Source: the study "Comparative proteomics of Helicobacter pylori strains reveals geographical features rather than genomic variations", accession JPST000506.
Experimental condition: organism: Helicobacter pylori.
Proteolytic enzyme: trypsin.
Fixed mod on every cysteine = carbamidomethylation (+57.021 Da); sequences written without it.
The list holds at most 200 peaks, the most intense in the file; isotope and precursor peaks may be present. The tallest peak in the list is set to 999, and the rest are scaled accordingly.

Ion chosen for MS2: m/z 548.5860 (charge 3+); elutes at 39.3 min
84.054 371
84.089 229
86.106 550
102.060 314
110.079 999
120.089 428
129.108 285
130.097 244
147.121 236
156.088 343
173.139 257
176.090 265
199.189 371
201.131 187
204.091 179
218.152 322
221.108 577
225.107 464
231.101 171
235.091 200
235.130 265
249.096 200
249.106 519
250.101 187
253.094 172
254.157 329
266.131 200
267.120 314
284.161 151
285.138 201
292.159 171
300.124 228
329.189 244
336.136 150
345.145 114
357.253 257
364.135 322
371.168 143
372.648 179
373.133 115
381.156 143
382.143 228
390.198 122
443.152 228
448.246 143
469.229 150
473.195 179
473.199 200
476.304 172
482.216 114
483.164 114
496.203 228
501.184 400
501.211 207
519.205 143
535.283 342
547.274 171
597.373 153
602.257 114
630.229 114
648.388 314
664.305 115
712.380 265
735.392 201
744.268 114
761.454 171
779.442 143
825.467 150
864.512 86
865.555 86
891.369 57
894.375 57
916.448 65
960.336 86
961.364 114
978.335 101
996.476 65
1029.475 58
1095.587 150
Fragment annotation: {"218.152": "y2", "448.246": "y4", "535.283": "y5", "648.388": "y6", "735.392": "y7", "996.476": "y9", "267.120": "b2", "382.143": "b3", "519.205": "b4", "201.131": "y2-NH3", "329.189": "y3-H2O", "249.096": "b2-H2O", "364.135": "b3-H2O", "501.184": "b4-H2O", "630.229": "b5-H2O", "744.268": "b6-H2O", "372.648": "b6-H2O++", "373.133": "b6-NH3++", "891.369": "b7-H2O", "381.156": "internal-HEN"}
Best candidate: EHN(+0.98)HENFSISTEAK
Probability correct: 0.95
Modifications: deamidation on N3
Formula: C69H102N20O27
Calculated monoisotopic mass: 1642.7223 Da
Matched intensity: 24%